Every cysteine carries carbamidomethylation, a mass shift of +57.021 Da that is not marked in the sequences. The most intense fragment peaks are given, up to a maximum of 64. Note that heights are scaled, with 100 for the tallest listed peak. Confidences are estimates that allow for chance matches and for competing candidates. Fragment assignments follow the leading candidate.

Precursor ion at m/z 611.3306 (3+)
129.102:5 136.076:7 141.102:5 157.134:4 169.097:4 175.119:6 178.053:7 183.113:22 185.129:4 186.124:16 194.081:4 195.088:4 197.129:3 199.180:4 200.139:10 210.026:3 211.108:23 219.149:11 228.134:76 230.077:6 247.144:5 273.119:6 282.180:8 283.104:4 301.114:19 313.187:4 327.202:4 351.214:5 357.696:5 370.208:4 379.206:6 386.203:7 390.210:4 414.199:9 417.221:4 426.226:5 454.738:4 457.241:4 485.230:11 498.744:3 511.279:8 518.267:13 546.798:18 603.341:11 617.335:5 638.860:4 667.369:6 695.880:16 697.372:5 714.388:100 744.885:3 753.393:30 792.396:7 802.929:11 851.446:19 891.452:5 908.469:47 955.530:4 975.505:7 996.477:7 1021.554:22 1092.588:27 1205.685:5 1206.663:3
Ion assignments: 175.12 (y(1)); 390.21 (y(4)); 518.27 (y(6)); 617.34 (y(7)); 714.39 (y(8)); 357.70 (y(8)++); 851.45 (y(9)); 426.23 (y(9)++); 908.47 (y(10)); 454.74 (y(10)++); 1021.55 (y(11)); 511.28 (y(11)++); 1092.59 (y(12)); 546.80 (y(12)++); 603.34 (y(13)++); 638.86 (y(14)++); 667.37 (y(15)++); 695.88 (y(16)++); 753.39 (y(17)++); 802.93 (y(18)++); 228.13 (b(2)); 327.20 (b(3)); 417.22 (y(9)-H2O++); 744.89 (y(17)-NH3++); 211.11 (b(2)-NH3); 200.14 (a(2)); 157.13 (int AI-CO); 185.13 (int AI); 195.09 (int GH); 197.13 (int PV); 230.08 (int N[+0.9840]GG); 273.12 (int GASG); 301.11 (int N[+0.9840]GGA); 313.19 (int GAIA); 379.21 (int ALGH)
Assignment: LNVN[+0.9840]GGAIALGHPVGASGAR 99%
Mods: deamidation on N4
Elemental formula: C78H130N26O25
Precursor error: -0.0 ppm
Backbone bonds with an ion: 15 of 19

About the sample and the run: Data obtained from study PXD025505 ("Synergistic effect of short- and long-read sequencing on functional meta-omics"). Recorded for this sample: organism: human gut metagenome; material: feces; clinical group: healthy; extract: protein fraction from sequential DNA/RNA/protein extraction, in-gel tryptic digest. Peptides were produced with trypsin as the protease. The mass spectrometer used for acquisition was Q Exactive HF.